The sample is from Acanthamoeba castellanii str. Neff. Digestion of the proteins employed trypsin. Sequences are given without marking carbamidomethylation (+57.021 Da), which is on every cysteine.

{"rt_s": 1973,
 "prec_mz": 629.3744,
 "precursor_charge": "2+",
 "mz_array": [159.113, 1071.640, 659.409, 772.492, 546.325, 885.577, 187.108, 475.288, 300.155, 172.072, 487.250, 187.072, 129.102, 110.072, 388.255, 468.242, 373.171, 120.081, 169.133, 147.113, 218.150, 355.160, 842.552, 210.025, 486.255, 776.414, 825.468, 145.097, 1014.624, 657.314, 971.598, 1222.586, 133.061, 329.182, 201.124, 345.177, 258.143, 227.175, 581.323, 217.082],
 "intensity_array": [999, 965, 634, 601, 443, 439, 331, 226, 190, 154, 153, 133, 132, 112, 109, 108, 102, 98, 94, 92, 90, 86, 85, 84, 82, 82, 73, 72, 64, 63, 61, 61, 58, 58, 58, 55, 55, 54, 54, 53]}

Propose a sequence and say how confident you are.
SVGELLLASGLAK
ID confidence: 0.99

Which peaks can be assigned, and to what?
129.102 y1-H2O
147.113 y1
159.113 a2
187.072 int GE
187.108 b2
201.124 y2-NH3
218.150 y2
227.175 int LL
258.143 int SGL
300.155 int GEL
329.182 int LASG
345.177 a4
355.160 b4-H2O
373.171 b4
388.255 y4
468.242 b5-H2O
475.288 y5
486.255 b5
546.325 y6
581.323 b6-H2O
659.409 y7
772.492 y8
885.577 y9
1014.624 y10
1071.640 y11

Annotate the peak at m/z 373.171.
The identity of the m/z 373.171 peak is b4: the first 4 residues (SVGE), charge 1+.

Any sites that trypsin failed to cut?
No missed sites.